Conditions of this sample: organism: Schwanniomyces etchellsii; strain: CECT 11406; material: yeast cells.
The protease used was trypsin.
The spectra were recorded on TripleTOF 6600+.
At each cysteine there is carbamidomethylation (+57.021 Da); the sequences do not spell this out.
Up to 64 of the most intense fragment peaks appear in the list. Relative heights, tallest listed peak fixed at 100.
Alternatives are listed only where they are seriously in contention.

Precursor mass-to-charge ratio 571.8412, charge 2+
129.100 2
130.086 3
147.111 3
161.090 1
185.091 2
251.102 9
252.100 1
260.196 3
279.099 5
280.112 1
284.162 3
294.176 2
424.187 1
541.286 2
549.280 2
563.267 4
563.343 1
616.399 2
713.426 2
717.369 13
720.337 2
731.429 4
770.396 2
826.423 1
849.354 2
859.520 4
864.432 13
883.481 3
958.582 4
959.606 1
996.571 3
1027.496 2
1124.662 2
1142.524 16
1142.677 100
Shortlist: {"SPVKDVSGILK": 0.99}
Cleavages seen: 7 of 10
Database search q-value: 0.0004
Neutral mass: 1141.668 Da
Residues the ladder does not order: S1-P2, V6-G8
Ion assignments: {"130.086": "y1-NH3+", "147.111": "y1+", "185.091": "b2+", "260.196": "y2+", "284.162": "b3+", "616.399": "y6+", "713.426": "y7-H2O+", "731.429": "y7+", "770.396": "b8+", "859.520": "y8+", "883.481": "b9+", "958.582": "y9+", "996.571": "b10+", "1142.677": "precursor+"}